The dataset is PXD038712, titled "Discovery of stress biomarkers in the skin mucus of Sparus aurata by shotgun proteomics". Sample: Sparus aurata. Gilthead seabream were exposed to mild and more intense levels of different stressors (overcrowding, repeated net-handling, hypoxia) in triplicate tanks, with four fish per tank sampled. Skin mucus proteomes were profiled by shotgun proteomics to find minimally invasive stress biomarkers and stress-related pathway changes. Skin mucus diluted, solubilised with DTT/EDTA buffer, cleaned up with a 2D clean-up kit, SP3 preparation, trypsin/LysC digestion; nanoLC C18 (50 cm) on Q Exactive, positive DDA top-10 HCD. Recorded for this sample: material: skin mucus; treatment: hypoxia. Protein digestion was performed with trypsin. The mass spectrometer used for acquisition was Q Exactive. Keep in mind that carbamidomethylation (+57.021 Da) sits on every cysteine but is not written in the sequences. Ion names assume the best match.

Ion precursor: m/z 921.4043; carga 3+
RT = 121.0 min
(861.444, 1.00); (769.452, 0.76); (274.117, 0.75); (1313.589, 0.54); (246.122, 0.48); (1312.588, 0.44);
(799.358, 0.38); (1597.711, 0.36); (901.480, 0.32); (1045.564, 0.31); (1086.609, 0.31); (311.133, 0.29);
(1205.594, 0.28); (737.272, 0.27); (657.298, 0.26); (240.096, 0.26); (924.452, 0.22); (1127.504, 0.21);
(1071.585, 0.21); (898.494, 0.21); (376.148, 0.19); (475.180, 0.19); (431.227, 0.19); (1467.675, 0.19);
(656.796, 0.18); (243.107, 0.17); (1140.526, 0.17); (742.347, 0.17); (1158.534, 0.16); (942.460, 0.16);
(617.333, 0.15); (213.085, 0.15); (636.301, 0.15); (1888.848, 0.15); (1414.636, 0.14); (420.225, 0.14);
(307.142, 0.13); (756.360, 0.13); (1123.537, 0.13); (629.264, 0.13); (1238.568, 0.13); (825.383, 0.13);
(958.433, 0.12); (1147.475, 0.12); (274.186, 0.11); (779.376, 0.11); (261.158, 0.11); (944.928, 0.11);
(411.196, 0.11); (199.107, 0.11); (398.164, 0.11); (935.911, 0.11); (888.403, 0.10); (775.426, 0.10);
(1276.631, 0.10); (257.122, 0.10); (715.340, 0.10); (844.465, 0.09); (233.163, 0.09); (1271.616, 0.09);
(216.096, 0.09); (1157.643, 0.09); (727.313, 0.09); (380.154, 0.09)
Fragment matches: 240.096 (b2-NH3+), 257.122 (b2+), 307.142 (y2+), 311.133 (b3-NH3+), 398.164 (b4-NH3+), 420.225 (y3+), 431.227 (y7++), 475.180 (PDFD internal), 636.301 (y5+), 715.340 (PKTDLC internal), 727.313 (b7-H2O+), 737.272 (PDFDFD internal), 799.358 (y13++), 861.444 (y7+), 935.911 (y16++), 1123.537 (y9+), 1147.475 (b11-H2O+), 1238.568 (y10+), 1597.711 (y13+)
First choice: QQASCLGFSGEPDFDFDPKTDLCK
Match probability: 90%
Chemical formula: C119H176N30O42S2
Monoisotopic mass: 2761.2000 Da
Error: -3.2 ppm
Bonds covered: 9 of 23
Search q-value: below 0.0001
Protein: Uncharacterized LOC115580777 (LOC115580779, A0A671W0E8)
Location: 182-205
Residues whose order the peaks leave open: A3-F8, S9-E11, P12-F14, F16-D17, P18-K19, T20-D21, C23-K24
Probable co-eluting peptide: AYHEQLTVSEITNACFEPANQLVK/3 at m/z 921.45, with 629.264 (b5+), 742.347 (b6+), 769.452 (y7+), 898.494 (y8+), 942.460 (b8+), 1045.564 (y9+), 1158.534 (b10+), 1205.594 (y10+), 1271.616 (b11+), 1276.631 (y11+)